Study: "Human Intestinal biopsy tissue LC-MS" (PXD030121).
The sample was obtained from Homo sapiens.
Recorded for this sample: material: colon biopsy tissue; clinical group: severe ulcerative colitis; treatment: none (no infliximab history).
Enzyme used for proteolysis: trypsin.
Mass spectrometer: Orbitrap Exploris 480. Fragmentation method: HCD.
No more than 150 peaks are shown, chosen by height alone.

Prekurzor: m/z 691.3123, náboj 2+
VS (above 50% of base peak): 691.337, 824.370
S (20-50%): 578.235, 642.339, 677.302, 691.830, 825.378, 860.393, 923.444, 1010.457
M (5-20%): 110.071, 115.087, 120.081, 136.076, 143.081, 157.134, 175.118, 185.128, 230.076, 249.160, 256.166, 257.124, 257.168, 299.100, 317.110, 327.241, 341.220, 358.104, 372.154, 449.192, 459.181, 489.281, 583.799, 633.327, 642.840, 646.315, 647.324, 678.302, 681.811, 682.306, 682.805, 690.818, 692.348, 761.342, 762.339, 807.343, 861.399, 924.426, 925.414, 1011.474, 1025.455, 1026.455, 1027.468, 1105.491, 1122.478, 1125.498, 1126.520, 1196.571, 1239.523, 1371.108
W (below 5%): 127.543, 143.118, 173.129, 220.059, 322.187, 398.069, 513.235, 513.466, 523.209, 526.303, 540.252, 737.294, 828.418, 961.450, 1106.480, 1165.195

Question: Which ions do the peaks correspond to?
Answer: y1 at 175.118, y3 at 449.192, y4 at 578.235, y5 at 677.302, y6 at 824.370, y7 at 923.444, y9 at 1125.498, b2 at 143.081, b3 at 257.124, b4 at 372.154, b5 at 459.181, y6-NH3 at 807.343, a2 at 115.087, precursor-H2O²⁺ at 682.306, int ND at 230.076, int NDS-H2O at 299.100, int NDS at 317.110, immonium F at 120.081, y5 isotope at 678.302, precursor-H2O²⁺ isotope at 682.805, y6 isotope at 825.378

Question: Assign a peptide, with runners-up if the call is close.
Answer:
* AANDSVFVENC(+57.02)R: 99%

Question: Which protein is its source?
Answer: Phosphatidylinositol 3,4,5-trisphosphate-dependent Rac exchanger 1 protein (PREX1, Q8TCU6), residues 891 to 902.